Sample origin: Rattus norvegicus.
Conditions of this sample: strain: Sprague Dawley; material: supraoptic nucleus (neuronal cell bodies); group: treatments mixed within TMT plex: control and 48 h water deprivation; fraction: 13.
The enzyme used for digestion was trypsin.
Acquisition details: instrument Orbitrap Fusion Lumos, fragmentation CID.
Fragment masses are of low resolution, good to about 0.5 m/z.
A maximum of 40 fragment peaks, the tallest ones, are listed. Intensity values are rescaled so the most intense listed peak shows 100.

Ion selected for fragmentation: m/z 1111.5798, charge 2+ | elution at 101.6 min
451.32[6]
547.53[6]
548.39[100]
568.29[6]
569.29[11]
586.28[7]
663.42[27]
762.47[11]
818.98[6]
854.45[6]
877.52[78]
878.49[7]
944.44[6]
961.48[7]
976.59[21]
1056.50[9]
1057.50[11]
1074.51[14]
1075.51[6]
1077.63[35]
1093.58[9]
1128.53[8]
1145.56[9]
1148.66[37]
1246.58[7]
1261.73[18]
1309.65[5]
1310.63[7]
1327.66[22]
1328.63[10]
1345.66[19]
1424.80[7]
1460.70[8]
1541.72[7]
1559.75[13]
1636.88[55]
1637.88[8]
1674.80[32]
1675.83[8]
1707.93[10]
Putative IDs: {"NTGIEAPDYLATVDVDPK(tmtpro)": 0.99}
PTMs: a TMTpro tag on K18; Elemental formula: C92[13C]7H157N21[15N]2O34; Intensity explained: 94%; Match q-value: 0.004; Protein: Methanethiol oxidase (Selenbp1, Q8VIF7); Residues: 35-52; Protein's organism: Rattus norvegicus; Neutral mass: 2221.145 Da; Residues whose order the peaks leave open: N1-E5, P7-D8
Peak identities:
451.32 y1
548.39 y2
568.29 b6-H2O
569.29 b6-NH3
586.28 b6
663.42 y3
762.47 y4
818.98 y12 2+
854.45 y13 2+
877.52 y5
878.49 y5 isotope
944.44 b9-NH3
961.48 b9
976.59 y6
1056.50 b10-H2O
1057.50 b10-NH3
1074.51 b10
1075.51 b10 isotope
1077.63 y7
1128.53 b11-NH3
1145.56 b11
1148.66 y8
1246.58 b12
1261.73 y9
1327.66 b13-H2O
1345.66 b13
1424.80 y10
1460.70 b14
1541.72 b15-H2O
1559.75 b15
1636.88 y12
1637.88 y12 isotope
1674.80 b16
1675.83 b16 isotope
1707.93 y13